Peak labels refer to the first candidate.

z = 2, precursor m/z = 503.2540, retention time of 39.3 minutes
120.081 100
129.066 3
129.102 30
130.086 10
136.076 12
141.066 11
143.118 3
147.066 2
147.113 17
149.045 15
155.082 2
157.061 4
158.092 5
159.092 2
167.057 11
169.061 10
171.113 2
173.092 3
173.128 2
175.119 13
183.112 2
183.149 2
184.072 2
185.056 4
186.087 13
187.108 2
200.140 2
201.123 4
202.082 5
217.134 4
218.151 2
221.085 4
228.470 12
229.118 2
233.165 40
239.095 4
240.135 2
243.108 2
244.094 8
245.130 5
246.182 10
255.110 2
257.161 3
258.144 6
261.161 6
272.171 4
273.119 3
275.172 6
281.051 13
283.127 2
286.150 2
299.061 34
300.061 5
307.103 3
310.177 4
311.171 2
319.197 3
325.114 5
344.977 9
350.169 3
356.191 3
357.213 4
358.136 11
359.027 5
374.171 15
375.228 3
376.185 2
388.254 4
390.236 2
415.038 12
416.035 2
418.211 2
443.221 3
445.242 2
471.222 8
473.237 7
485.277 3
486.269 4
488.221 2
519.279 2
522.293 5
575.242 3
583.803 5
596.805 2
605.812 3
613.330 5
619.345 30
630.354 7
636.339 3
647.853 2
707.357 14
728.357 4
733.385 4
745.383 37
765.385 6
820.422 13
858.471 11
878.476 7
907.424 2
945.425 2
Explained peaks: 120.081 [imm F], 129.102 [y1-H2O], 130.086 [y1-NH3], 147.113 [y1], 158.092 [a2], 169.061 [b2-NH3], 186.087 [b2], 246.182 [y2], 255.110 [b3-H2O], 273.119 [b3], 310.177 [y5^2], 357.213 [y3-H2O], 374.171 [int(PFE)], 375.228 [y3], 376.185 [int(FEV)], 473.237 [int(PFEV)], 522.293 [y4], 619.345 [y5], 733.385 [y6], 820.422 [y7]
First choice: ANSNPFEVK 99%
PTMs: none | Molecular formula: C44H68N12O15 | Theoretical neutral mass: 1004.4927 Da | Precursor error: +0.7 ppm | Matched intensity: 37% | Bond coverage: 7 of 8 | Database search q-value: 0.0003 | Source protein: Nucleolar protein 14 (NOP14, P78316) | Protein positions: 27-35 | Species: Homo sapiens | Neutral mass: 1004.493 Da | Residues whose order the peaks leave open: A1-N2

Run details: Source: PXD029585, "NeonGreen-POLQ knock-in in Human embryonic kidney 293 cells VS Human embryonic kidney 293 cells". Taxonomy: Homo sapiens. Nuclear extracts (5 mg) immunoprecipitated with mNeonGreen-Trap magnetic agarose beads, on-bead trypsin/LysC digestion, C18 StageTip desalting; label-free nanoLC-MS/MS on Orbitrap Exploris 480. The sample: strain: HEK-293T; material: nuclear extract; extract: mNeonGreen-Trap immunoprecipitation. Proteolysis: trypsin. The measurements used Orbitrap Exploris 480 as the mass spectrometer and HCD for fragmentation.